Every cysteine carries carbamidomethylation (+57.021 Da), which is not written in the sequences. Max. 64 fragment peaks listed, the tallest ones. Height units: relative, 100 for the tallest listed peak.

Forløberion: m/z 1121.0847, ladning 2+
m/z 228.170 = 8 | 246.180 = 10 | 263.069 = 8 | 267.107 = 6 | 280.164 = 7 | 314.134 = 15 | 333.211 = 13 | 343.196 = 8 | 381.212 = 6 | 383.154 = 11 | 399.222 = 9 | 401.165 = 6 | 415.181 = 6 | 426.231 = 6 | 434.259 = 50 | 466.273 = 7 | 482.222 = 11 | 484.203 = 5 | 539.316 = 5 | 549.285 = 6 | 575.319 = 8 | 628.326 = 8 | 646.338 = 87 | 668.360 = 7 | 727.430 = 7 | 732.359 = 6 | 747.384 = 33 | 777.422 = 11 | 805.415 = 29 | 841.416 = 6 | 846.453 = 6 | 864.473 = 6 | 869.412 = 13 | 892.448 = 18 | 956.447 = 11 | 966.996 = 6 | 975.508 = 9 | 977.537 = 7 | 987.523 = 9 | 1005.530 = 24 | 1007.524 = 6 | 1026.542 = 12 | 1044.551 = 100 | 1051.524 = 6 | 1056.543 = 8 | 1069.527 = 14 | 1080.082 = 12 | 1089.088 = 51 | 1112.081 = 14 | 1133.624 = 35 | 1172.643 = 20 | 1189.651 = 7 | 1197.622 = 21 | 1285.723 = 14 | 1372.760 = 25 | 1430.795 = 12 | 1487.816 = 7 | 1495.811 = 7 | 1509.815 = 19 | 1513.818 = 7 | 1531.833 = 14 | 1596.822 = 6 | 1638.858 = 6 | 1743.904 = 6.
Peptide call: VKDM[Oxidation]IEHSLKPTVTPDTSVK
Confidence: 99%
Close rivals: none close
Mods: oxidation on M4; Chemical formula: C97H165N25O33S; Theoretical neutral mass: 2240.1722 Da; Mass error: -7.8 ppm; Explained intensity: 82%; Bond coverage: 15 of 19; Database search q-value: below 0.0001; Order not fixed by the main ion series: V1-K2, M4-I5, P11-T12, V19-K20
Annotated peaks:
228.170,b2
246.180,y2
263.069,internal DM[Oxidation]
267.107,internal EH
314.134,internal TPD
333.211,y3
343.196,b3
399.222,internal PTVT
401.165,internal PDTS
415.181,internal TPDT
426.231,b4-CH4SO
434.259,y4
466.273,internal HSLK
539.316,b5-CH4SO
549.285,y5
628.326,y6-H2O
646.338,y6
668.360,b6-CH4SO
732.359,b6
747.384,y7
805.415,b7-CH4SO
841.416,a7
846.453,y8
869.412,b7
892.448,b8-CH4SO
956.447,b8
1005.530,b9-CH4SO
1026.542,y10-H2O
1044.551,y10
1051.524,b9-H2O
1069.527,b9
1089.088,p-CH4SO 2+
1112.081,p-H2O 2+
1133.624,b10-CH4SO
1172.643,y11
1197.622,b10
1285.723,y12
1372.760,y13
1430.795,b13-CH4SO
1509.815,y14
1531.833,b14-CH4SO
1638.858,y15

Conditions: The sample derives from Flavobacterium johnsoniae UW101. The sample: strain: UW101; material: soluble fraction; extract: SDS-PAGE gel bands, trypsin digest. Proteins were proteolysed with trypsin. Tandem mass spectra were obtained on Orbitrap Fusion Lumos.